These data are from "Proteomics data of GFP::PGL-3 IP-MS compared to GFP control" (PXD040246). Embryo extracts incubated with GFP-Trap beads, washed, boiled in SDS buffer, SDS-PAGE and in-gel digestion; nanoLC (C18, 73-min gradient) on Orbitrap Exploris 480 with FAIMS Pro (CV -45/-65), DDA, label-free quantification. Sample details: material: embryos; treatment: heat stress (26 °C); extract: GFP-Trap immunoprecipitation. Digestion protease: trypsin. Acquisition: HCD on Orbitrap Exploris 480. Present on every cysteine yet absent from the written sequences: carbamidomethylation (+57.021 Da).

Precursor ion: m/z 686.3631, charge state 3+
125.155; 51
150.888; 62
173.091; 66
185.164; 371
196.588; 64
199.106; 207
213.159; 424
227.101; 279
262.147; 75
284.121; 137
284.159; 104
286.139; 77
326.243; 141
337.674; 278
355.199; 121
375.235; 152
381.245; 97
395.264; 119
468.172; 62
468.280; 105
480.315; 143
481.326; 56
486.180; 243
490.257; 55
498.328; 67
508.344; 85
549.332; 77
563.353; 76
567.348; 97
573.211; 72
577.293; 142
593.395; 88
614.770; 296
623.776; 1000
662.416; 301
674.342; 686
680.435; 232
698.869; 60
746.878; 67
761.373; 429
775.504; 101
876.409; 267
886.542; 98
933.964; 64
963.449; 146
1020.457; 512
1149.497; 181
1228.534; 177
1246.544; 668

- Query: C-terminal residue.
  Arginine, R.

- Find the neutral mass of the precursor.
  Neutral mass: 2056.067 Da; formula: (m/z − 1.00728) × 3.

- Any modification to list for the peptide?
  No, nothing to report.

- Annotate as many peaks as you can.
  173.091 int AT, 185.164 a2, 199.106 int PE-CO, 213.159 b2, 227.101 int PE, 262.147 y2, 284.121 int PEG, 326.243 b3, 337.674 y6^2, 375.235 y3, 480.315 b5-H2O, 486.180 int PEGSD, 490.257 y4, 498.328 b5, 573.211 int PEGSDS, 577.293 y5, 593.395 b6-H2O, 614.770 y12-H2O^2, 623.776 y12^2, 674.342 y6, 680.435 b7-H2O, 761.373 y7, 876.409 y8, 963.449 y9, 1020.457 y10, 1149.497 y11, 1228.534 y12-H2O, 1246.544 y12

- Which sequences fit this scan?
  * VLLATLSIPEGSDSPSDLSR [99%]

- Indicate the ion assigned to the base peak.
  The m/z 623.776 peak is y12^2, meaning the last 12 residues (PEGSDSPSDLSR), charge 2+.